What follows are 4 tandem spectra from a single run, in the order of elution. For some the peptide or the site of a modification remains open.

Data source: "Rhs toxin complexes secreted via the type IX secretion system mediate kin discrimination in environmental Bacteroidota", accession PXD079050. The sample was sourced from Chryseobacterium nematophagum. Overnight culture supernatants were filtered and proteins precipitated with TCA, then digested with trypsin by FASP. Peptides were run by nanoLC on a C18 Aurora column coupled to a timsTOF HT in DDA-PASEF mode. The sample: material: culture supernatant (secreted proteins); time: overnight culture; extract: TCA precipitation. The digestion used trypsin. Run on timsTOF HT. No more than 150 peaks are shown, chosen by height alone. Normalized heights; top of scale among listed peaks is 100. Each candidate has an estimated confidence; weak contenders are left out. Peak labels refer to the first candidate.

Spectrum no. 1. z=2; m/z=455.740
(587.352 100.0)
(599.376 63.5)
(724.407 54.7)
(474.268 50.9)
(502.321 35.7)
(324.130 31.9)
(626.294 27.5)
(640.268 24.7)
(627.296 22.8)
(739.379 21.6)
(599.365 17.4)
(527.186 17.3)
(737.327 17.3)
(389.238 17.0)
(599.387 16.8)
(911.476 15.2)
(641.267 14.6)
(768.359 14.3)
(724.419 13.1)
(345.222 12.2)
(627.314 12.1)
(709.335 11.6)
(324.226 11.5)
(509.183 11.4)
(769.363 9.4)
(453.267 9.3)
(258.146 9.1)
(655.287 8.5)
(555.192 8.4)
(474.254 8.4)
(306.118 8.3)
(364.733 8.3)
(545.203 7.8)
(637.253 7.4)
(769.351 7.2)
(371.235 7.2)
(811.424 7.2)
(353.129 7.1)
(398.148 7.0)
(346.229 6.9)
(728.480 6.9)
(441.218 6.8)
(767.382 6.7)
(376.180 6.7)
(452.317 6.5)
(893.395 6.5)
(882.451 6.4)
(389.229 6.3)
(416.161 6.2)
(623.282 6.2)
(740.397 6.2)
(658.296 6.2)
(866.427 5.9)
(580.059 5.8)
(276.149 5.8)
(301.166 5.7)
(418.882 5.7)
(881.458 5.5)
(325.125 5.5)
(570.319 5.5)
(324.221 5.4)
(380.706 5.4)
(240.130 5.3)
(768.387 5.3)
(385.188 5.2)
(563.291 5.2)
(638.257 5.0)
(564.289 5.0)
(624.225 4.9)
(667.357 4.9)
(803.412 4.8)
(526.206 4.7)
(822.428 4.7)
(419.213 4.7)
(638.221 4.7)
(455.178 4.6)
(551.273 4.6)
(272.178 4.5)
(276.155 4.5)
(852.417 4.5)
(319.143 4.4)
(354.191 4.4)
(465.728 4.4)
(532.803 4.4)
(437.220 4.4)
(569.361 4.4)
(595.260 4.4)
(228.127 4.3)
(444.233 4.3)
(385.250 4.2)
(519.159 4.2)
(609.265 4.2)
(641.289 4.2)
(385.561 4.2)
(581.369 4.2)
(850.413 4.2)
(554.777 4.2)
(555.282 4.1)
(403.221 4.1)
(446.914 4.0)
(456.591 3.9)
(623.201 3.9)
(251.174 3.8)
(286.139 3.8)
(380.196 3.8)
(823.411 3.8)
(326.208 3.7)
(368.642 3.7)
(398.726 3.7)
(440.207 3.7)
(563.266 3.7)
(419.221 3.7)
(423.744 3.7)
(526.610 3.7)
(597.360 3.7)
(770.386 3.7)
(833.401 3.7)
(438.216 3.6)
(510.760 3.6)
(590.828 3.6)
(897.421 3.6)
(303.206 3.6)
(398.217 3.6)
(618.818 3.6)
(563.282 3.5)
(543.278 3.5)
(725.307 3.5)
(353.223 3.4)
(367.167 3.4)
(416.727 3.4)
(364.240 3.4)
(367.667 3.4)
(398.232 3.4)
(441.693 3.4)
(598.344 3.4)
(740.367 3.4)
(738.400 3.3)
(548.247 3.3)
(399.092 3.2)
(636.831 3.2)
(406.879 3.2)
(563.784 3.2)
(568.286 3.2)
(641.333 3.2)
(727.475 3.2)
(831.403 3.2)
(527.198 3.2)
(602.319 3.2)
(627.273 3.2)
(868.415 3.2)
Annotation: 345.222 y3+ +GIR, 474.268 y4+ +E, 587.352 y5+ +I, 724.407 y6+ +H, 398.232 y7++ +A, 324.130 b3+ +DAH, 437.220 b4+ +I, 623.282 b6+ +EG, 570.319 y5-NH3+, 354.191 y6-NH3++, 389.229 y7-H2O++, 306.118 b3-H2O+, 548.247 b5-H2O+, 380.196 int(HIE)
Ranked matches:
  DAHIEGIR 99%
Mods: none
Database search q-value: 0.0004

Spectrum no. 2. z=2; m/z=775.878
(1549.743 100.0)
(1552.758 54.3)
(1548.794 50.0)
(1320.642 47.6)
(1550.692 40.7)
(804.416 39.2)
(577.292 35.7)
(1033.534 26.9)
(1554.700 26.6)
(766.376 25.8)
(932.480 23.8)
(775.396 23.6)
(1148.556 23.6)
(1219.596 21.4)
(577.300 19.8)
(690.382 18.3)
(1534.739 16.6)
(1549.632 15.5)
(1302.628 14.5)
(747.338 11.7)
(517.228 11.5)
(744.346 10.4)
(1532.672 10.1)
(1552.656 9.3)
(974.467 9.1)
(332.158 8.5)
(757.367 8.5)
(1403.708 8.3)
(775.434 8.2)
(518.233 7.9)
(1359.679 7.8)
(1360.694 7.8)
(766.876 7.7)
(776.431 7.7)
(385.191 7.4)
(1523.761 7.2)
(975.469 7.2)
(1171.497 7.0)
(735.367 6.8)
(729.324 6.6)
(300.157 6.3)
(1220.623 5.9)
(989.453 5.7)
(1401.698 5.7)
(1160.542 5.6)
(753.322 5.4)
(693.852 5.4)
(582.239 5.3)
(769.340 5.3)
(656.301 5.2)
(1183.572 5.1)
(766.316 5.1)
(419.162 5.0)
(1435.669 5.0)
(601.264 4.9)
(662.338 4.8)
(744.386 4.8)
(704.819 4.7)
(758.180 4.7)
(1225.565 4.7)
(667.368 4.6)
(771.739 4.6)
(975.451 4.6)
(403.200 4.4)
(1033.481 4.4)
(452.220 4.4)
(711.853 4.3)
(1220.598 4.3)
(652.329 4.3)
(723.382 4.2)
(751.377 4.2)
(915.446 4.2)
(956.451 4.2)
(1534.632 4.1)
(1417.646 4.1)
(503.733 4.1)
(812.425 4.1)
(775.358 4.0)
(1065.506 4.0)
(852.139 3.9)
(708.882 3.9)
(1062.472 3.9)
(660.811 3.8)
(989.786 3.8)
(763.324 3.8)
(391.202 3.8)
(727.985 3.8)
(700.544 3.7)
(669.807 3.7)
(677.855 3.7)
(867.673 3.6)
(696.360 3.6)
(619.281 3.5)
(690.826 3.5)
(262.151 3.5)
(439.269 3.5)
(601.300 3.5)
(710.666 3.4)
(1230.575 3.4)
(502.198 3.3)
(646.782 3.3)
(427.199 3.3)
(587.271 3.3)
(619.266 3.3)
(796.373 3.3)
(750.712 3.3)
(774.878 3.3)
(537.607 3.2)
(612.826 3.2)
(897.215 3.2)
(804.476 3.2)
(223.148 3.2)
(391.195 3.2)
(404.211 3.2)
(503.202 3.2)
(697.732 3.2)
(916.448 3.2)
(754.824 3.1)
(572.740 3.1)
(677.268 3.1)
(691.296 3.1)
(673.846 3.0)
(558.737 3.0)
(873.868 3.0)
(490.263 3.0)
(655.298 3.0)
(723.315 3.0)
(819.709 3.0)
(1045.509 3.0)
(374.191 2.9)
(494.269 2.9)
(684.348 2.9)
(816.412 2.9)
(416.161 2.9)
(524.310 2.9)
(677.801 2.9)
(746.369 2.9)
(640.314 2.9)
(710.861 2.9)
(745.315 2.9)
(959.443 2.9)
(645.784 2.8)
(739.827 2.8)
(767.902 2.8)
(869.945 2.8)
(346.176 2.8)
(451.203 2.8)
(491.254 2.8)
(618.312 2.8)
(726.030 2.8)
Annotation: 262.151 y2+ +SR, 391.195 y3+ +E, 490.263 y4+ +V, 577.292 y5+ +S, 690.382 y6+ +I, 804.416 y7+ +N, 932.480 y8+ +Q, 1033.534 y9+ +T, 1148.556 y10+ +D, 1219.596 y11+ +A, 1320.642 y12+ +T, 660.811 y12++, 332.158 b3+ +MVT, 403.200 b4+ +A, 619.281 b6+ +DT, 747.338 b7+ +Q, 974.467 b9+ +NI, 1160.542 b11+ +SV, 915.446 y8-NH3+, 601.300 y11-H2O++, 1302.628 y12-H2O+, 1401.698 y13-H2O+, 385.191 b4-H2O+, 601.264 b6-H2O+, 729.324 b7-H2O+, 956.451 b9-H2O+, 916.448 y8-NH3+ M+1, 975.469 b9+ M+1, 1220.598 y11+ M+1
Ranked matches:
  MVTADTQNISVESR 99%
Mods: none
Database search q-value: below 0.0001

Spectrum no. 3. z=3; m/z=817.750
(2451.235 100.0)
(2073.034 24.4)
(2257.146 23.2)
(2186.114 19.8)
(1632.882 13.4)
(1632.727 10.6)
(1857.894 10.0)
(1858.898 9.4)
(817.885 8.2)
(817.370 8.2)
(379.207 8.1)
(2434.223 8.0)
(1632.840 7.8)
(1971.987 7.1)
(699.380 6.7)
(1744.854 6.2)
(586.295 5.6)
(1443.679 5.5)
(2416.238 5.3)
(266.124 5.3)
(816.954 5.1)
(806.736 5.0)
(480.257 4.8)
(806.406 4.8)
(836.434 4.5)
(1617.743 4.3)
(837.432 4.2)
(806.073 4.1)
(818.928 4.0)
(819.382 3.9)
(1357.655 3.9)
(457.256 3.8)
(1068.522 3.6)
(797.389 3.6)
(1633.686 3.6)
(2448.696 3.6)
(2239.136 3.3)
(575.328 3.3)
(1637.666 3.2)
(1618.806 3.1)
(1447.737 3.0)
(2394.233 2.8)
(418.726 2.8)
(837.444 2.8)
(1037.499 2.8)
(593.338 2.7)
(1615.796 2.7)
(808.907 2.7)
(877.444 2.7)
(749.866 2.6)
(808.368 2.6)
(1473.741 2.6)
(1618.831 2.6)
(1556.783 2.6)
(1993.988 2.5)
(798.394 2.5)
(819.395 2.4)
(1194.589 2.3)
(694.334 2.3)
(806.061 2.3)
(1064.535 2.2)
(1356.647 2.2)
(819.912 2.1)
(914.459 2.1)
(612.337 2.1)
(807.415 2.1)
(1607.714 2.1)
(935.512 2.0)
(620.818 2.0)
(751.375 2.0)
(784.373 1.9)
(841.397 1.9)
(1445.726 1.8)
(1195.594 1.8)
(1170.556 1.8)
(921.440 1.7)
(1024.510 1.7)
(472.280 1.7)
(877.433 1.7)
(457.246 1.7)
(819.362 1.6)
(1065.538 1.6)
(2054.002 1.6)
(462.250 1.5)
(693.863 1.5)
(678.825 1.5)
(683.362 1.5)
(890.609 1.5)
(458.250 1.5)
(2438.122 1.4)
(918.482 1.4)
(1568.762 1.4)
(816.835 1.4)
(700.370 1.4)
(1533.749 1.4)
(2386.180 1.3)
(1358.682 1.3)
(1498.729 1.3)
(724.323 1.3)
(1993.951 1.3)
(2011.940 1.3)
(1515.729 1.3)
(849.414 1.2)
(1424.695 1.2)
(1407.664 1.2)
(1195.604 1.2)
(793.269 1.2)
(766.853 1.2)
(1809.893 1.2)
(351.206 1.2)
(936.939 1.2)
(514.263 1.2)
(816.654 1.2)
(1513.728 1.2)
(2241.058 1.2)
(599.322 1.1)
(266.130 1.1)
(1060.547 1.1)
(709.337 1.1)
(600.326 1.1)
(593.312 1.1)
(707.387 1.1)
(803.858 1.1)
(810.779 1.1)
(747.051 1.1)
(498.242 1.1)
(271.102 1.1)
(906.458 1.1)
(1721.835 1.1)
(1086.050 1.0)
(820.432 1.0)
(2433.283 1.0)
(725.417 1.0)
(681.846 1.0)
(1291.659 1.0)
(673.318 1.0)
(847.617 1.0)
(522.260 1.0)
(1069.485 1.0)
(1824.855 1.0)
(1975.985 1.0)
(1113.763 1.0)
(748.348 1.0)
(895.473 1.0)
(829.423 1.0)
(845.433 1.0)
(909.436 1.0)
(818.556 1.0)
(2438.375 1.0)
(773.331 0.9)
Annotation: 457.256 y4+, 586.295 y5+ +E, 699.380 y6+ +L, 836.434 y7+ +H, 418.726 y7++, 935.512 y8+ +V, 1064.535 y9+ +E, 1356.647 y11+ +YE, 678.825 y11++, 1443.679 y12+ +S, 1556.783 y13+ +L, 829.423 y14++ +T, 1744.854 y15+ +S, 1971.987 y17+ +IN, 2073.034 y18+ +T, 2186.114 y19+ +I, 2257.146 y20+ +A, 2394.233 y21+ +H, 266.124 b3+ +GHA, 379.207 b4+ +I, 480.257 b5+ +T, 593.338 b6+ +I, 707.387 b7+ +N, 895.473 b9+ +ST, 694.334 b13++, 1615.796 b15+ +EV, 819.395 y7-NH3+, 918.482 y8-NH3+, 921.440 y16-NH3++, 2239.136 y20-H2O+, 462.250 b5-H2O+, 575.328 b6-H2O+, 877.444 b9-H2O+, 620.818 b12-H2O++, 1498.729 b14-H2O+, 749.866 b14-H2O++, 2451.235 parent+, 837.432 y7+ M+1, 837.444 y7+ M+1, 1065.538 y9+ M+1
Ranked matches:
  GHAITINSTLSYEEVHLEGPQR 99%
Mods: none
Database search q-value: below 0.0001

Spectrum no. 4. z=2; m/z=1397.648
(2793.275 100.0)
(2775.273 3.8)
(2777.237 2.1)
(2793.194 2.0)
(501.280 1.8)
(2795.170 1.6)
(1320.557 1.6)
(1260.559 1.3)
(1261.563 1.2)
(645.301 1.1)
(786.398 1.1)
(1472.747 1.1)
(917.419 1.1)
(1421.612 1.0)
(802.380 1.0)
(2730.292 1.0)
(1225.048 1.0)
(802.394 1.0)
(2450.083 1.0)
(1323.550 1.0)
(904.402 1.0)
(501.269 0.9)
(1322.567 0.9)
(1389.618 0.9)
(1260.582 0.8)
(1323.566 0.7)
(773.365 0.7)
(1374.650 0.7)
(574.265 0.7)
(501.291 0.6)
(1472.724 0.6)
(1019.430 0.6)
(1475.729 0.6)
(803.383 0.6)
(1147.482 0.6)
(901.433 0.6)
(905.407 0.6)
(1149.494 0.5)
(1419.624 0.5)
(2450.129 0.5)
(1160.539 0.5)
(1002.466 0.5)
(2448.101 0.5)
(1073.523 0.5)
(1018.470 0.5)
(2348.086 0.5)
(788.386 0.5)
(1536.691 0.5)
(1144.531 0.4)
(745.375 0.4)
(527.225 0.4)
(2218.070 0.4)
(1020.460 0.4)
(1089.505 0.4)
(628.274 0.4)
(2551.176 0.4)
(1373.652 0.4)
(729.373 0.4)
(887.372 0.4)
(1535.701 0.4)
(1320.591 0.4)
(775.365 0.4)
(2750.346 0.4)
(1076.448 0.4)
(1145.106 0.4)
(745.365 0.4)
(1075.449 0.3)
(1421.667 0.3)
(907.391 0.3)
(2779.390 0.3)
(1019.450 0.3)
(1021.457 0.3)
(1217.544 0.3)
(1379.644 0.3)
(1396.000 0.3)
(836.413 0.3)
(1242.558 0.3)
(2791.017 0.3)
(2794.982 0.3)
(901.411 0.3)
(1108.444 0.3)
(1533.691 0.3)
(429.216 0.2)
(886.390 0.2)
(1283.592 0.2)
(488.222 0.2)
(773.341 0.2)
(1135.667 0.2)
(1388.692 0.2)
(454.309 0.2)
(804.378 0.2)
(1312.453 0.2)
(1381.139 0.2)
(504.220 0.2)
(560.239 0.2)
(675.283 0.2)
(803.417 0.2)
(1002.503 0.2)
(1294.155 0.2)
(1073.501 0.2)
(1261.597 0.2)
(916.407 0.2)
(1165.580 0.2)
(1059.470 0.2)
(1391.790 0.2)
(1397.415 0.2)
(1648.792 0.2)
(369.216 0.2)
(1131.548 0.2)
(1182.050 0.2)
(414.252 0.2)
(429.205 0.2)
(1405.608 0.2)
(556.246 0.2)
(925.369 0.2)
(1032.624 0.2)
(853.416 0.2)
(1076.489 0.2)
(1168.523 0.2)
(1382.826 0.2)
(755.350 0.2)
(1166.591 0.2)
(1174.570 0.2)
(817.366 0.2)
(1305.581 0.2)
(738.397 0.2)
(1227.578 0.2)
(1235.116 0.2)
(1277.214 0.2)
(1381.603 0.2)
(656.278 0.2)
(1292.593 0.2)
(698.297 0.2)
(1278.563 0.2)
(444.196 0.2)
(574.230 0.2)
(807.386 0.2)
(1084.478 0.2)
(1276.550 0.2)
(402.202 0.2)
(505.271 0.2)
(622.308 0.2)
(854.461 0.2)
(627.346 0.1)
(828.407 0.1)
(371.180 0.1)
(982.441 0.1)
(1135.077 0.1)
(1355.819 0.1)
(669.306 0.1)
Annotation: 1002.466 y8+, 1089.505 y9+ +S, 1373.652 y12+ +RAG, 1059.470 y19++, 901.411 b10+, 1217.544 b13+ +VC[Carbamidomethyl]G, 1421.612 b15+ +GF, 1648.792 b17+ +RA, 982.441 y18-NH3++, 2448.101 y23-H2O+, 1225.048 y23-NH3++
Ranked matches:
  GLTGGFGSHSVC[Carbamidomethyl]GGFRAGSC[Carbamidomethyl]GRSFGYR 60%
Probably co-isolated: NMVTGAAQMDGAILVC[Carbamidomethyl]AATDGPM[Oxidation]PQTR, charge 2, m/z 1396.64; its peaks: 501.280 y4+, 574.265 b6+, 645.301 b7+, 745.365 y6+, 773.365 b8+, 904.402 b9+, 917.419 y8+, 1019.430 b10+, 1076.448 b11+, 1147.482 b12+, 1160.539 y11+, 1472.724 b15+